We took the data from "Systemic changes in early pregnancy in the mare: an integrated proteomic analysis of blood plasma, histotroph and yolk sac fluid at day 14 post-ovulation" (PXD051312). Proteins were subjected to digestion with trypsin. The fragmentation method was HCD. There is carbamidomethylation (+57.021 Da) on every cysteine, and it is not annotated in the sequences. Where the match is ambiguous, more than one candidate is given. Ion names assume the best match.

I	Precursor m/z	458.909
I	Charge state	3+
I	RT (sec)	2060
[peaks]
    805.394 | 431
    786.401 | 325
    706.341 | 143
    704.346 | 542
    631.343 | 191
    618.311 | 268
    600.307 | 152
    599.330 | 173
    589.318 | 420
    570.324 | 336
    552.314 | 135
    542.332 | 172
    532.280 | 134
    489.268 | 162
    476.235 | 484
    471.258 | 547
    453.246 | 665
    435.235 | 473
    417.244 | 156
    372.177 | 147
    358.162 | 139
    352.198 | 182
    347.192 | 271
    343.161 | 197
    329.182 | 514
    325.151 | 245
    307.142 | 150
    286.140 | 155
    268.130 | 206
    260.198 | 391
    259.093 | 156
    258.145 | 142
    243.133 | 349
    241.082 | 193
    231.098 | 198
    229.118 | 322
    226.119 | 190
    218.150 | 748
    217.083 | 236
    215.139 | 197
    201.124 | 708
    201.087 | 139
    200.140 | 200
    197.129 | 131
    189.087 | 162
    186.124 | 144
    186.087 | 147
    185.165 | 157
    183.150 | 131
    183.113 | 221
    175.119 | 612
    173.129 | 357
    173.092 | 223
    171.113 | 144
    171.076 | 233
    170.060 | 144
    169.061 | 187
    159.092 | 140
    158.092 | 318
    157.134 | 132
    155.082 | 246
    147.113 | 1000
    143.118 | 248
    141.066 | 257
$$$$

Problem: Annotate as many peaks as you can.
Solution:
y1+: 147.113
y2+: 218.150
y3+: 347.192
y4+: 476.235
y5+: 589.318
y6+: 704.346
y7+: 805.394
b2+: 186.124
b5+: 471.258
b6+: 570.324
b8+: 786.401
y2-H2O+: 200.140
y2-NH3+: 201.124
y3-H2O+: 329.182
b4-H2O+: 352.198
b5-H2O+: 453.246
b6-H2O+: 552.314
a6+: 542.332
int GP: 155.082
int ST-H2O: 171.076
int EA-CO: 173.092
int ST: 189.087
int EA: 201.087
int LE-CO: 215.139
int TD: 217.083
int DL: 229.118
int EE-CO: 231.098
int EE-H2O: 241.082
int LE: 243.133
int EE: 259.093
int PST-H2O: 268.130
int PST: 286.140
int GPST: 343.161
int DLE: 358.162
int LEE: 372.177

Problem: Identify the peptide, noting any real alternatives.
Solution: KGPSTVTDLEEAK
Confidence: very strong, 99%